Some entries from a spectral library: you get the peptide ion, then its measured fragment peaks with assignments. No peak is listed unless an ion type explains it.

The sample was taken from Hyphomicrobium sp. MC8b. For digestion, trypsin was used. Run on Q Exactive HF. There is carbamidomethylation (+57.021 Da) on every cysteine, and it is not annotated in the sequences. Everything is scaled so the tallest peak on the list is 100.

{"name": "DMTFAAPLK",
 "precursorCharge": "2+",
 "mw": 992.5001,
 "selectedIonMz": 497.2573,
 "mz": [357.249, 219.079, 147.113, 183.149, 221.128, 120.081, 130.086, 211.144, 129.102, 70.066, 428.286, 247.074, 499.325, 260.196, 249.123, 320.161, 646.393, 84.081, 104.053, 747.442, 330.109, 86.097, 240.135, 169.097, 74.061, 88.040, 339.238, 282.181, 231.113, 219.112, 619.250, 191.118, 348.123, 141.102, 242.187, 229.064, 410.277],
 "height": [100, 98, 48, 35, 26, 26, 25, 24, 24, 23, 21, 20, 19, 19, 17, 17, 16, 16, 16, 12, 12, 12, 9, 9, 8, 7, 6, 6, 5, 5, 3, 3, 3, 3, 2, 2, 2],
 "ion": ["y3", "a2", "y1", "int. PL-CO", "int. TF-CO", "imm F", "y1-NH3", "int. PL", "y1-H2O", "imm P", "y4", "b2", "y5", "y2", "int. TF", "int. TFA", "y6", "imm K-NH3", "imm M", "y7", "b3-H2O", "imm L/I", "int. AAP", "int. AP", "imm T", "a1", "y3-H2O", "int. APL", "int. TF-H2O", "int. FA", "b6-H2O", "int. FA-CO", "b3", "int. AP-CO", "y2-H2O", "b2-H2O", "y4-H2O"]}
Match confidence: 99%

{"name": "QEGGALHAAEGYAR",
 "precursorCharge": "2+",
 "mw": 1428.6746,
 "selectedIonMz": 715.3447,
 "mz": [737.356, 874.417, 110.072, 666.319, 355.121, 466.239, 175.119, 706.833, 426.162, 987.501, 437.712, 1172.576, 706.336, 425.179, 298.104, 676.308, 241.082, 297.122, 136.076, 240.098],
 "height": [100, 79, 57, 44, 43, 43, 34, 23, 21, 21, 20, 13, 12, 9, 9, 9, 7, 7, 7, 7],
 "ion": ["y7", "y8", "imm H", "y6", "b4-NH3", "y4", "y1", "prec-NH3++", "b5-NH3", "y9", "y8++", "y12", "prec-H2O++", "b5-H2O", "b3-NH3", "b7-NH3", "b2-NH3", "b3-H2O", "imm Y", "b2-H2O"]}
Match confidence: 99%

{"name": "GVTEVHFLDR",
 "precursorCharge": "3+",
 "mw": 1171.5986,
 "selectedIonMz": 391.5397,
 "mz": [129.102, 110.071, 550.297, 175.119, 86.097, 344.181, 203.102, 231.097, 687.356, 403.230, 120.081, 237.134, 157.097, 285.134, 257.139, 786.421, 273.118, 112.087, 209.139, 290.146, 158.093, 533.269, 201.123, 384.203, 102.055, 213.087, 393.717, 84.045, 183.112, 467.227, 513.244],
 "height": [100, 53, 42, 42, 35, 25, 21, 18, 18, 14, 11, 10, 9, 8, 8, 7, 5, 5, 5, 4, 4, 4, 4, 2, 2, 2, 2, 2, 2, 2, 2],
 "ion": ["a2", "imm H", "y4", "y1", "imm L/I", "y5++", "int. TE-CO", "int. TE", "y5", "y3", "imm F", "int. VH", "b2", "int. HF", "int. HF-CO", "y6", "y2-NH3", "imm R-NH3", "int. VH-CO", "y2", "y1-NH3", "y4-NH3", "int. VT", "int. VHF", "imm E", "int. TE-H2O", "y6++", "imm E-H2O", "int. VT-H2O", "int. TEVH", "int. EVHF"]}
Match confidence: 99%